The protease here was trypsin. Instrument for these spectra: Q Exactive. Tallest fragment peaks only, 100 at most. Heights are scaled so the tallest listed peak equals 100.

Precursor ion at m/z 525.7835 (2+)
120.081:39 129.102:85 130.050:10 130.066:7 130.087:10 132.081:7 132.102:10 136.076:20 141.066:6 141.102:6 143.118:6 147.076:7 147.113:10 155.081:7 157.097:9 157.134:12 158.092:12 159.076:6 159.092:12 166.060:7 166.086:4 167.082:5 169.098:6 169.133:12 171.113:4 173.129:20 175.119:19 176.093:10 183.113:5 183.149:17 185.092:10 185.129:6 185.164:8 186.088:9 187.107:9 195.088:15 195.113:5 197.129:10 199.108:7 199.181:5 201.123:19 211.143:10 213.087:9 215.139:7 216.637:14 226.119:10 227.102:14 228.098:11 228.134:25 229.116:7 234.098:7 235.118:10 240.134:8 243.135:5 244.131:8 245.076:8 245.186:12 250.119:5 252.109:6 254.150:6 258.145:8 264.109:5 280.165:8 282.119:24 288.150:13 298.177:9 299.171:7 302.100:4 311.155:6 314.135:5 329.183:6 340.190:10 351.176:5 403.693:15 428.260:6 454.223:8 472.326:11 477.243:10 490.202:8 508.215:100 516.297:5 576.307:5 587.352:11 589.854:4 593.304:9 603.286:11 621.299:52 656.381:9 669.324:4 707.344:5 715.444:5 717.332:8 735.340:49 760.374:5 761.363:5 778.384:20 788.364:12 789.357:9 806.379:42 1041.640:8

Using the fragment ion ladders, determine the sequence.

The precursor sits at m/z 525.7835 with charge 2+, so the neutral mass is 1049.552 Da.

Here is the b series, read from the N-terminus and starting from a proton (1.007):
b2 195.088: +194.081 = a gap that may be G + H (this step gives no order)
b3 282.119: +87.031 = S
b5 508.215: +226.096 = a gap that may be E + P (this step gives no order)
b6 621.299: +113.084 = L/I
b7 735.340: +114.041 = N
b8 806.379: +71.039 = A
The whole peptide (MH+ - H2O) lies 226.17 above the last b ion, matching perhaps L/I + L/I

Putting the steps together: [gap 194.081]S[gap 226.096]LNA[gap 226.17]. This is not a full sequence. Any L could be I.

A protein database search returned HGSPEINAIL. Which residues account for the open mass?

194.081: HG, 194.080 by calculation
226.096: PE, 226.095 by calculation
226.17: IL, 226.168 by calculation
Total: 1049.551 Da calculated, 1049.552 Da from the precursor.

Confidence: 99%
Interpreted peaks: 132.10 [y1 +L], 245.19 [y2 +I], 195.09 [b2 +HG], 282.12 [b3 +S], 508.22 [b5 +PE], 621.30 [b6 +I], 311.16 [b6(2+)], 735.34 [b7 +N], 806.38 [b8 +A], 403.69 [b8(2+)], 264.11 [b3-18], 490.20 [b5-18], 603.29 [b6-18], 717.33 [b7-18], 788.36 [b8-18], 789.36 [b8-17], 593.30 [a6], 707.34 [a7], 778.38 [a8], 299.17 [internal-INA], 314.14 [internal-SPE]